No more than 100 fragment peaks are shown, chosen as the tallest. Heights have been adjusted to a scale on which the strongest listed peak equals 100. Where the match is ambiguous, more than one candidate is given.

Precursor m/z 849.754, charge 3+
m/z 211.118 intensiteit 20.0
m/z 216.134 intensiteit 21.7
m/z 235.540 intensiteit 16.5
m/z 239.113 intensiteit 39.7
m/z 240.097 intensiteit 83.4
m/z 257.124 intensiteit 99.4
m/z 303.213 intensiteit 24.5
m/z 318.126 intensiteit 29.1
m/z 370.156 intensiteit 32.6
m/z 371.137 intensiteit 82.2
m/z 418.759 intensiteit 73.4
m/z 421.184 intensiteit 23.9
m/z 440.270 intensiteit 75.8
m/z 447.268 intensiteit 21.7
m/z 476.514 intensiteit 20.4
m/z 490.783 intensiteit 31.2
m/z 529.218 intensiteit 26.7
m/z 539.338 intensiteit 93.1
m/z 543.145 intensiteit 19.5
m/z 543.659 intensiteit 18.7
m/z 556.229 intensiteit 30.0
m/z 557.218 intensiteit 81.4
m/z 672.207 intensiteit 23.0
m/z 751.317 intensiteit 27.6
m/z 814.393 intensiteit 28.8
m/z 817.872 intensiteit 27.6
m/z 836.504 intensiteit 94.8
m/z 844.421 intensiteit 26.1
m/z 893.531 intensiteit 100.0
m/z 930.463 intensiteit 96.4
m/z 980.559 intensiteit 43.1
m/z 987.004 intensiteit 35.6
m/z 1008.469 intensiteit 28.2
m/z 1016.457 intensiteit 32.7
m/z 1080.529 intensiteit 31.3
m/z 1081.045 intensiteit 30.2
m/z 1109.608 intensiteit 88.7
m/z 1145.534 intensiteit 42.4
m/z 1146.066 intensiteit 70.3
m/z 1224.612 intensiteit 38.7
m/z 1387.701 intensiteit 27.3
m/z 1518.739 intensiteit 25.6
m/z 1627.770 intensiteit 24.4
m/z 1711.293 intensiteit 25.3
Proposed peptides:
#1 QQMWISKQEYDESGPSIVHRK with an M+1 precursor, probability 90%
Molecular formula: C111H172N32O35S
Matched intensity: 70%
Matched peaks:
y8+ 893.531
b2+ 257.124
y16++ 930.463
y7+ 836.504
y4+ 539.338
y10+ 1109.608
b2-NH3+ 240.097
b3-NH3+ 371.137
b4-NH3+ 557.218
y3+ 440.270
y7++ 418.759
y9+ 980.559
b2-H2O+ 239.113
y17++ 987.004
b3-H2O+ 370.156
y9++ 490.783
b4-H2O+ 556.229
int MW 318.126
y14-NH3++ 814.393
y12+ 1387.701
y2+ 303.213
y14-NH3+ 1627.770
y8++ 447.268
int SK 216.134

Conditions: The sample was obtained from Homo sapiens. Sample details: clinical group: rheumatoid arthritis; material: CD19+ B cells; treatment: tocilizumab; time: 4 months; method: LC-MS/MS Q Exactive. The fragments were produced by HCD.